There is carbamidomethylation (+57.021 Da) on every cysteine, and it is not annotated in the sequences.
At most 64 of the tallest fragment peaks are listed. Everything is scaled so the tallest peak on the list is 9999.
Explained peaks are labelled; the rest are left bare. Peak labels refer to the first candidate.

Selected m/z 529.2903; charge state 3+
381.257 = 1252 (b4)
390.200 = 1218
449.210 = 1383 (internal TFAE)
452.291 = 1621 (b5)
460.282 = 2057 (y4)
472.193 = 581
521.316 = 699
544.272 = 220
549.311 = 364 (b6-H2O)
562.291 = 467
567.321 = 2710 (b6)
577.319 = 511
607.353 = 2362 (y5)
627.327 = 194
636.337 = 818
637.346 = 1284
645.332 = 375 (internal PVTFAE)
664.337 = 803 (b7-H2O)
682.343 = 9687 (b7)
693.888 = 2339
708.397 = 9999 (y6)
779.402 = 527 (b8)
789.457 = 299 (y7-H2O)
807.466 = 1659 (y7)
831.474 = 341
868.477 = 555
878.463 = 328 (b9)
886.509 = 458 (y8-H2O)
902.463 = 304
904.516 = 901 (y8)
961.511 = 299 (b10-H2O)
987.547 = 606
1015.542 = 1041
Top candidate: PLGLADDPVTFAELK, 0.99
Formula: C73H116N16O23 | Precursor error: +5.8 ppm | Matched intensity: 77% | Backbone bonds with an ion: 8 of 14 | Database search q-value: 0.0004 | Protein: Chlorophyll a-b binding protein 3, chloroplastic (LHCB3, Q9S7M0) | Residues: 196-210 | Organism: Arabidopsis thaliana | Precursor neutral mass: 1584.849 Da | Cleavage: one end was not made by the enzyme | Order taken from the database: P1-L4, A12-K15

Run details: The sample comes from Arabidopsis thaliana. Recorded for this sample: strain: Col-0; time: 2.5 weeks growth; medium: soil, 16 hour photoperiod. Protease for the digest: trypsin. Instrument = Q Exactive.